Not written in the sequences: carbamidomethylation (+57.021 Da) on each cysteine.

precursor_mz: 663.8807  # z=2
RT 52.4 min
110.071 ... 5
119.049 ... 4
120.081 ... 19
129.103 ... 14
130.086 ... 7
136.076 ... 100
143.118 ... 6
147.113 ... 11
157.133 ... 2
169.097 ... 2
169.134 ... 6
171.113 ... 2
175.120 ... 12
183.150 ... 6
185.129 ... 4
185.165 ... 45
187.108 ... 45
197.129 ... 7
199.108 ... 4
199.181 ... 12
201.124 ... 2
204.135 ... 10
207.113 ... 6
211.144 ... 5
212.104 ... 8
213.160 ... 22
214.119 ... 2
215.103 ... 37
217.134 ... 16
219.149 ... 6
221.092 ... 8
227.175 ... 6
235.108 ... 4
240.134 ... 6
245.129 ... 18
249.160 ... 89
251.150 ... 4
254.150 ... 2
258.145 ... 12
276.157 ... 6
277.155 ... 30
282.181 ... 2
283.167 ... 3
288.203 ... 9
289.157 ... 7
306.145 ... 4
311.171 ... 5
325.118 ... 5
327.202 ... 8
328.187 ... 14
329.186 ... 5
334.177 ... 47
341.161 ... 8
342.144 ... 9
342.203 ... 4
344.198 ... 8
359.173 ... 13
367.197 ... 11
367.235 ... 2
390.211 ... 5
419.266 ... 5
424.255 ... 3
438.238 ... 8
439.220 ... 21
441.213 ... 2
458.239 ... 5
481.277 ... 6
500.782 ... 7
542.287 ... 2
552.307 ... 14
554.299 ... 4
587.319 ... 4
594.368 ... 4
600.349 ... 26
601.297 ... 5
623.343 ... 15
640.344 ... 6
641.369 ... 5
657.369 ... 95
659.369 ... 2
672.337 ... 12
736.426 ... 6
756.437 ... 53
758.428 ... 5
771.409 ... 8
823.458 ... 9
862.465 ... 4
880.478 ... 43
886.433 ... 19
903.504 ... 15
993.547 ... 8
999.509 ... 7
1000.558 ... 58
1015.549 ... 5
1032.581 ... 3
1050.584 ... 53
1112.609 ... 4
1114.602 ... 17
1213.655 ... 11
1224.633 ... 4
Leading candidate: LVNPFVGPLTNR 99%
Mods: none; Elemental formula: C61H99N17O16; Calculated monoisotopic mass: 1325.7456 Da; Error: +1.0 ppm; Intensity explained: 32%; Bonds covered: 8 of 11; Protein: Chromaffin granule amine transporter (SLC18A1, P54219); Taxon: Homo sapiens
Identified fragments: y6 at 657.37, y9 at 1000.56, y7 at 756.44, a2 at 185.17, y5 at 600.35, b2 at 213.16, F immonium at 120.08, y10 at 1114.60, y8 at 903.50, int NPF at 359.17, y1 at 175.12, int PFV at 344.20, b3 at 327.20, y9^2+ at 500.78, y6-17 at 640.34, y6^2+ at 329.19, int VNP at 311.17, int VNPF at 458.24, y3 at 390.21, b5-17 at 554.30, b4 at 424.26, int VGP at 254.15, int VGPL at 367.24

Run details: The sample analysed here came from Homo sapiens. Acquired with HCD fragmentation.